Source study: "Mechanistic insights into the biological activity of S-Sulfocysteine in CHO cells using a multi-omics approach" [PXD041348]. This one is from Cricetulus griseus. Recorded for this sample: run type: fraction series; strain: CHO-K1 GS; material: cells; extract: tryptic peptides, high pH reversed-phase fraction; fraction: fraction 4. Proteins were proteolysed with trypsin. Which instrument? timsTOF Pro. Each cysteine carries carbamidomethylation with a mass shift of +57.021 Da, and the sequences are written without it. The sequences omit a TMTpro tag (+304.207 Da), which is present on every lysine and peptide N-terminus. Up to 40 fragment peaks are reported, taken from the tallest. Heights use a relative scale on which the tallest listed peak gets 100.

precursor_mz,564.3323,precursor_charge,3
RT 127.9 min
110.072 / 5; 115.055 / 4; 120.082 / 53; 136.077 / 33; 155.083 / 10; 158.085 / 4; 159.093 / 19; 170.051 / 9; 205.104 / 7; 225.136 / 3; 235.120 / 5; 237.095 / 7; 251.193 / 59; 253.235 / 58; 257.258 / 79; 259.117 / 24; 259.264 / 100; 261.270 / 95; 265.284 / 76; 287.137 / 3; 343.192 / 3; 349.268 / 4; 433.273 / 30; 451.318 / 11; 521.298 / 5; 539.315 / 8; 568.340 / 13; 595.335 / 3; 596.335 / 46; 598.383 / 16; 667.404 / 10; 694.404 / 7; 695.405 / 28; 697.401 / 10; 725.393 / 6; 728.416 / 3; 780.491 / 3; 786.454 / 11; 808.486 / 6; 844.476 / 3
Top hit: QYVIPGMFK (very strong)
Modified residues: only the fixed ones | Elemental formula: C68[13C]14H129N13[15N]4O18S | Calculated mass: 1689.9773 Da | Error: -1.3 ppm | Matched intensity: 30% | Precursor neutral mass: 1689.975 Da | Order not shown by the fragments: G6-M7
Annotated peaks:
- 120.08: Imm-F
- 596.34: b2
- 136.08: Imm-Y
- 433.27: b1
- 695.41: b3
- 598.38: y2
- 568.34: a2
- 451.32: y1
- 786.45: y4
- 667.40: a3
- 808.49: b4
- 780.49: a4